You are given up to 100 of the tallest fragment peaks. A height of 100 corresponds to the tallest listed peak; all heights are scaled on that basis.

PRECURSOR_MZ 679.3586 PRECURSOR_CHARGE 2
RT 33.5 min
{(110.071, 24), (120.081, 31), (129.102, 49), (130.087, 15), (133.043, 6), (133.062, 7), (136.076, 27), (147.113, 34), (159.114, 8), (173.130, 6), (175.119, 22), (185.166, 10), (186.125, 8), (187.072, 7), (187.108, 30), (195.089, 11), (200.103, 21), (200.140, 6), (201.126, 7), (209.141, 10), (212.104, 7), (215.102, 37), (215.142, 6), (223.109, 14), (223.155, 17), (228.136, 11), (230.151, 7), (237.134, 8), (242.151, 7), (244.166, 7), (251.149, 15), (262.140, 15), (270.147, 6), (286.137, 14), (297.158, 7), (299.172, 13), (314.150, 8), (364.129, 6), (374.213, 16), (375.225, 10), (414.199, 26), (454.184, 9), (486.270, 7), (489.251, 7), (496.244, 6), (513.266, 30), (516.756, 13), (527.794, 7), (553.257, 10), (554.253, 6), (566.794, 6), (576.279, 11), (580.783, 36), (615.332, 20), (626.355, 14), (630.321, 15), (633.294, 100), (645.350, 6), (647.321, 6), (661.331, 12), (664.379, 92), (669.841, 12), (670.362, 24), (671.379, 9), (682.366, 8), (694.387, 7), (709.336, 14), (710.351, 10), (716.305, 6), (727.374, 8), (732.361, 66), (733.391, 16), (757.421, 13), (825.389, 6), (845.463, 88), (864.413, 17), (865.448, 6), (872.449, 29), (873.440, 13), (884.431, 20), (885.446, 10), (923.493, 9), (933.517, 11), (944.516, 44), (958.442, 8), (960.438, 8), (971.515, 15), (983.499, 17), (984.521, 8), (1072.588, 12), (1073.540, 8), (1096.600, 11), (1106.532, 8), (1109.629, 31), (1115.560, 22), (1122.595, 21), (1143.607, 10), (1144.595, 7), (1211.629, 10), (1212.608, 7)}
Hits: {"DVAQVLVGSDGAAR": 0.99}
Modifications: none; Calculated monoisotopic mass: 1356.6997 Da; Backbone bonds with an ion: 10 of 13; Measured neutral mass: 1356.703 Da; Order not shown by the fragments: D1-V2, G11-A13
Ion assignments: [(633.294, "y7"), (845.463, "y9"), (732.361, "y8"), (944.516, "y10"), (215.102, "b2"), (187.108, "a2"), (513.266, "b5"), (414.199, "b4"), (670.362, "precursor-18^2"), (175.119, "y1"), (200.103, "int GAA"), (374.213, "y4"), (286.137, "b3"), (626.355, "b6"), (299.172, "int VAQ"), (1072.588, "y11"), (576.279, "y6"), (1143.607, "y12"), (489.251, "y5"), (527.794, "y11-18^2"), (496.244, "b5-17")]

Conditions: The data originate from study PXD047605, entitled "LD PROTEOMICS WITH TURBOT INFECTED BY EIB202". The sample material stems from Scophthalmus maximus. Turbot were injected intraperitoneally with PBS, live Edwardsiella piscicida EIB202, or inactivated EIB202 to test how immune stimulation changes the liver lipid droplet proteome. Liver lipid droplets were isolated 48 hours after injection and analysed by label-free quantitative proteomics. The sample: material: liver lipid droplets; time: 48 hours post-injection; treatment: PBS injection (control). The peptides result from digestion with trypsin. The instrument was Q Exactive HF, and the fragmentation method was HCD.